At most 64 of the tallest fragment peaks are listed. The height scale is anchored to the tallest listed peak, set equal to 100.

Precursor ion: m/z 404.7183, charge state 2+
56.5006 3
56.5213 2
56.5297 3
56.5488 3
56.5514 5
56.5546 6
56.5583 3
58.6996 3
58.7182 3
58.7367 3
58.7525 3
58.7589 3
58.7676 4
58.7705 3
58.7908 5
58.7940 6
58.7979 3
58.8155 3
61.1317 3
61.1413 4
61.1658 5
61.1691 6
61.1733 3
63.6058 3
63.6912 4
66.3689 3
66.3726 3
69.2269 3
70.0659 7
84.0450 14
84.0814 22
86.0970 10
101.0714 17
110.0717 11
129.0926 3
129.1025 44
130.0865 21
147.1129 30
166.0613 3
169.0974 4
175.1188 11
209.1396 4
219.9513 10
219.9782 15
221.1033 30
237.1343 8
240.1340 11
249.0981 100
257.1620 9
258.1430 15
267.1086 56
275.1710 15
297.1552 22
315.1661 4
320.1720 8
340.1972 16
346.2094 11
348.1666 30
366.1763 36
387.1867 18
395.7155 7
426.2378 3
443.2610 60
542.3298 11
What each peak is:
147.1129	y1 +K
275.1710	y2 +Q
346.2094	y3 +A
443.2610	y4 +P
542.3298	y5 +V
340.1972	y6 2+ +H
267.1086	b2 +EH
366.1763	b3 +V
129.1025	y1-H2O
130.0865	y1-NH3
257.1620	y2-H2O
258.1430	y2-NH3
426.2378	y4-NH3
249.0981	b2-H2O
348.1666	b3-H2O
395.7155	p-H2O 2+
169.0974	internal PA
209.1396	internal HV-CO
237.1343	internal HV
297.1552	internal PAQ
70.0659	immonium P
84.0450	immonium E-H2O
84.0814	immonium K-NH3
101.0714	immonium Q
110.0717	immonium H
Proposed sequence: EHVPAQK, 99%
Molecular formula: C35H57N11O11; Bonds covered: 6 of 6; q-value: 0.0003; Observed mass: 807.422 Da

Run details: The sample originates from Drosophila melanogaster. Sample details: material: flight muscle. The proteins underwent trypsin digestion. For these measurements the instrument was Q Exactive HF and fragmentation was done by HCD.